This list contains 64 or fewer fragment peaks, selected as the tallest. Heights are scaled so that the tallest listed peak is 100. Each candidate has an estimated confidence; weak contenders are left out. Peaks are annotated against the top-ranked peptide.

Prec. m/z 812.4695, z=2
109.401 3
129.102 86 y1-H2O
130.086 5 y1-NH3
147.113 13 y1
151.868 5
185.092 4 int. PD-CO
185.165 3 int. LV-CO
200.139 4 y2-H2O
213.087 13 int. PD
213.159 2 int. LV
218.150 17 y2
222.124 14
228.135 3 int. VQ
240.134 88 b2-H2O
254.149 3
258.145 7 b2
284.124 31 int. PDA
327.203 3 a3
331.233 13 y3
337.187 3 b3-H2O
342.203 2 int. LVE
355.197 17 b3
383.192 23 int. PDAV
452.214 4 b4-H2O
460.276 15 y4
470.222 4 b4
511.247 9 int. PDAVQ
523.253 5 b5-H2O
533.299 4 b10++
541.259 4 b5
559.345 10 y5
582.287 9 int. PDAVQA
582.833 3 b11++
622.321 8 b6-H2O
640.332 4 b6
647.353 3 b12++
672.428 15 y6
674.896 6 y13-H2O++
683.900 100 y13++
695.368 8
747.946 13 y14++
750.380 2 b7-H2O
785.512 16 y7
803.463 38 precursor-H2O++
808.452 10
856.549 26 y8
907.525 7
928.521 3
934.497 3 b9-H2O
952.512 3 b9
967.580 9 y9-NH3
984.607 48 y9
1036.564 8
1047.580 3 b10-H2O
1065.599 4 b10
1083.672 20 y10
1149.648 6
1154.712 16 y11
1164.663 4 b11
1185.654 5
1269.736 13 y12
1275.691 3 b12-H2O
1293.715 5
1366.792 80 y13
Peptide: EKPDAVQALLVELAK - firm
Modified residues: none
Molecular formula: C73H126N18O23
Calculated mass: 1622.9243 Da
Protein match: Plasma membrane-associated cation-binding protein 1 (AXG93_4698s1220, A0A176VJD4)
Location: 78-92
Observed mass: 1622.924 Da

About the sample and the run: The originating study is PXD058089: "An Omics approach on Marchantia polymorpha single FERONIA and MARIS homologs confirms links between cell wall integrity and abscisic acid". The sample was sourced from Marchantia polymorpha. Recorded for this sample: run type: fraction series; material: thallus with rhizoids; pooled conditions: Tak-1, Tak-2, Mpfer-1, Mpmri-1; extract: strong cation exchange fractionation; fraction: SCX fraction 7. The digest was prepared with trypsin. Fragmentation by HCD; spectra measured on Q Exactive Plus.